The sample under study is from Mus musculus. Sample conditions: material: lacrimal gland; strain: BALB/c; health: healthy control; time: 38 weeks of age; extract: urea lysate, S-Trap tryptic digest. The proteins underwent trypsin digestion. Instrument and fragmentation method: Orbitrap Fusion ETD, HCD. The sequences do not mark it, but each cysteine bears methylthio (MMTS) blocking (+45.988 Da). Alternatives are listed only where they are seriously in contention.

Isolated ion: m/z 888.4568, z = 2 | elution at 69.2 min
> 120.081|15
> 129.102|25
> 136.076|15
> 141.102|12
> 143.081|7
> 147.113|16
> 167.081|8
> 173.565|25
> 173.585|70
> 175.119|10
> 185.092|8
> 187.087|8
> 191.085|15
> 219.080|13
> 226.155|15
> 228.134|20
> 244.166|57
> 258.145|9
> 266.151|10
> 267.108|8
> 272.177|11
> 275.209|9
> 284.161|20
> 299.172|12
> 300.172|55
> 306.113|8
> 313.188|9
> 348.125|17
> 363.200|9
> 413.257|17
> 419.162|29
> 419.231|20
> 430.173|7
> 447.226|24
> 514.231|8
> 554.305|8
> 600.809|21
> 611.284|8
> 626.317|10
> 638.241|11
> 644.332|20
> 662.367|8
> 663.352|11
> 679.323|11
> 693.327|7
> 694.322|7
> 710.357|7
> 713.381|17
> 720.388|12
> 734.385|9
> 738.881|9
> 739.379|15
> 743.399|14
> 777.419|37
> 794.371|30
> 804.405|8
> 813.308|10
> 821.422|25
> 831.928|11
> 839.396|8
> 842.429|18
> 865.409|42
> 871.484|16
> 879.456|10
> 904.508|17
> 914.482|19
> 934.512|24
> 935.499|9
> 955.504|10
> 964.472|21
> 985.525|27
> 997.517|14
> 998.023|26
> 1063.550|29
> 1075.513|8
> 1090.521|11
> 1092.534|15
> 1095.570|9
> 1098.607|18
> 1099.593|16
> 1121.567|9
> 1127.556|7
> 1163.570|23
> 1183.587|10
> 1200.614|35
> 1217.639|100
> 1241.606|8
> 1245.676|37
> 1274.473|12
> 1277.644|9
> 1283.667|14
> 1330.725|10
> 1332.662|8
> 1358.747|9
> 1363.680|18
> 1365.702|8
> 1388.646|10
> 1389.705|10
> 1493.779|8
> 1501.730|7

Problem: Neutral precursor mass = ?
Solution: The expression (m/z − 1.00728) × 2 evaluates to 1774.899 Da.

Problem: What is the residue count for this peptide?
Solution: Peptide length = 15 residues.

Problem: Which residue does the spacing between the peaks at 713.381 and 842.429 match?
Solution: Peak-to-peak difference 129.048; matches glutamate (E), residue mass 129.043.

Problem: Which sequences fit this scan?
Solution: LWLYHELSAFNGTPK - 99%

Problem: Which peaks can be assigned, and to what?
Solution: y2 (244.17), b2 (300.17), y11 (1200.61), y10 (1063.55), y8 (821.42), y1-H2O (129.10), y9 (934.51), y11++ (600.81), int. LSAF (419.23), y12 (1363.68), b6 (842.43), b5 (713.38), b3 (413.26), y1 (147.11), y13++ M+1 (739.38), y2-H2O (226.16), imm Y (136.08), imm F (120.08), y6 (663.35), y14++ (831.93), a2 (272.18), b11-NH3++ (679.32), y11-NH3 (1183.59), precursor-H2O++ (879.46), b7 (955.50), y7 (734.39), b9-H2O (1095.57), y13++ (738.88), y8-NH3 (804.41), int. YHE (430.17)

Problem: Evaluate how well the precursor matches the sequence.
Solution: The theoretical value, m/z 888.4594, yields a relative error of -2.9 ppm.